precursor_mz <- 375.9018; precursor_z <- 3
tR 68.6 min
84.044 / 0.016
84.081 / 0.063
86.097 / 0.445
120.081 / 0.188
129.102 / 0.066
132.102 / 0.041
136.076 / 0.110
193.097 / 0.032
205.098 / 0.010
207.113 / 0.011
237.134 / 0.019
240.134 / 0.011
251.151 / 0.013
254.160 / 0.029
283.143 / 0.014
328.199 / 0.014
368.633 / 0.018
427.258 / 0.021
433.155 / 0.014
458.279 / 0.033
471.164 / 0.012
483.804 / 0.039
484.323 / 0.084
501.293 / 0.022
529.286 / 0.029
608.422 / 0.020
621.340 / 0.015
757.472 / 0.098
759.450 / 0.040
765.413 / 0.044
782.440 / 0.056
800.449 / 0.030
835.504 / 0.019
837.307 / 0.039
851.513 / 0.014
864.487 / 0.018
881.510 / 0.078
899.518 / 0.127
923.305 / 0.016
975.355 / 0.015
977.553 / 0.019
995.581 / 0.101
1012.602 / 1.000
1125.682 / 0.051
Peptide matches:
1) LPRFQPRVL - very strong
Mods: none; Chemical formula: C53H88N16O11; Precursor error: +1.5 ppm; Share of listed intensity explained: 67%; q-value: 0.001; Protein match: Cip1-interacting zinc finger protein (CIZ1, Q9ULV3); Location: 308-316
Interpreted peaks: Q-NH3 immonium at 84.044, L/I immonium at 86.097, F immonium at 120.081, y1 at 132.102, internal PR at 254.160, y7^2+ at 458.279, y4 at 484.323, internal PRFQ at 529.286, y6 at 759.450, internal PRFQPR at 782.440, y8-NH3 at 995.581, y8 at 1012.602, precursor at 1125.682

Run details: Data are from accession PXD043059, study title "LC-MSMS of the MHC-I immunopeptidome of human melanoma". The analysed material came from Homo sapiens. Conditions of this sample: extract: MHC class I immunoprecipitated peptides. Peptides analyzed as is, no protease digest. For these measurements the instrument was orbitrap.